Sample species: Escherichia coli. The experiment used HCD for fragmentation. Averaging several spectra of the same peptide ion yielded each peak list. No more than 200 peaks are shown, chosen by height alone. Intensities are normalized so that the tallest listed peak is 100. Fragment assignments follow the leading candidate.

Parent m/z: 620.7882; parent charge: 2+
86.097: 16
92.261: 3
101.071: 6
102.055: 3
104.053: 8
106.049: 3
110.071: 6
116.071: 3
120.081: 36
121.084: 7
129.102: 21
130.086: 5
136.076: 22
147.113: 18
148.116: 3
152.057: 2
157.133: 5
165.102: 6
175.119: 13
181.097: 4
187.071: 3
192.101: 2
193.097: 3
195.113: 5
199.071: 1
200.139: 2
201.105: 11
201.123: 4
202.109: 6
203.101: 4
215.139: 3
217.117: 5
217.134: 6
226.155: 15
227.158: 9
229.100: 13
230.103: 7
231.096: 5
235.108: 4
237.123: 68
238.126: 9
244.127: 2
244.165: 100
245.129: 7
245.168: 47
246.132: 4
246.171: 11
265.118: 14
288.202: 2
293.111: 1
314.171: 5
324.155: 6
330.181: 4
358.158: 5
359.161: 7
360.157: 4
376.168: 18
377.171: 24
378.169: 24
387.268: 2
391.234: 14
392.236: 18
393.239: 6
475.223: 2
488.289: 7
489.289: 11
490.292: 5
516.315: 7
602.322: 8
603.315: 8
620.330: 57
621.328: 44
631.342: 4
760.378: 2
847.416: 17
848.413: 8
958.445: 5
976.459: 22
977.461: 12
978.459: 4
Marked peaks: 175.119 is y1 +R, 288.202 is y2 +I, 387.268 is y3 +V, 516.315 is y4 +E, 631.342 is y5 +D, 760.378 is y6 +E, 847.416 is y7 +S, 976.459 is y8 +E, 265.118 is b2 +TY, 958.445 is y8-18, 237.123 is a2, 86.097 is imm L/I, 102.055 is imm E, 136.076 is imm Y, 238.126 is a2 iso1, 848.413 is y7 iso1, 977.461 is y8 iso1, 978.459 is y8 iso2
Putative peptide: TYESEDEVIR
ID confidence: 0.99
Calculated mass: 1239.5619 Da
Explained intensity: 25%
Backbone bonds with an ion: 8 of 9
Protein: Betaine aldehyde dehydrogenase (betB, P17445)
Residues: 397-406
Protein's organism: Escherichia coli